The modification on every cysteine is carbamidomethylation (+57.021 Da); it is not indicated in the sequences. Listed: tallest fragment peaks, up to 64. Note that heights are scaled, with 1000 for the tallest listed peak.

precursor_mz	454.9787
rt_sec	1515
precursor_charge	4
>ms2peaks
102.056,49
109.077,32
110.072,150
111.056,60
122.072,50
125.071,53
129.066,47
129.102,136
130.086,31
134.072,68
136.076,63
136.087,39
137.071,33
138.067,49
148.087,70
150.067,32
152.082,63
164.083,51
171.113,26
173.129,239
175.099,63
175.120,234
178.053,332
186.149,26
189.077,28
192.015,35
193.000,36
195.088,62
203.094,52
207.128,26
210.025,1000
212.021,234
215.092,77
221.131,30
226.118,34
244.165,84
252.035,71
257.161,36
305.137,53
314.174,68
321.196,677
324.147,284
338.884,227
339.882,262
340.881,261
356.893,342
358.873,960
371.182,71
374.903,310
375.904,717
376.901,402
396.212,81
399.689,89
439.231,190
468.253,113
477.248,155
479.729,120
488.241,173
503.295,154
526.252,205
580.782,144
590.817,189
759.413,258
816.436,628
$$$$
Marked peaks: 110.072 -> immonium H | 175.120 -> y1+ | 257.161 -> y2-NH3+ | 324.147 -> b2+ | 477.248 -> y8++ | 503.295 -> y4+ | 590.817 -> y11++ | 759.413 -> y6+ | 816.436 -> y7+
Best hit: HWQGQGLGHGQQQTVR [0.90]
Mods: none; Calculated mass: 1815.8877 Da; Precursor error: -1.1 ppm; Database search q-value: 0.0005

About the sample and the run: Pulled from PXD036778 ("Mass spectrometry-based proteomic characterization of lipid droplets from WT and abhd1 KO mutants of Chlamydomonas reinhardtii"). Organism of origin: Chlamydomonas reinhardtii. Conditions of this sample: material: isolated lipid droplets; treatment: nitrogen starvation; genotype: abhd1-1 knockout. Enzyme used for proteolysis: trypsin. Which instrument? Q Exactive HF.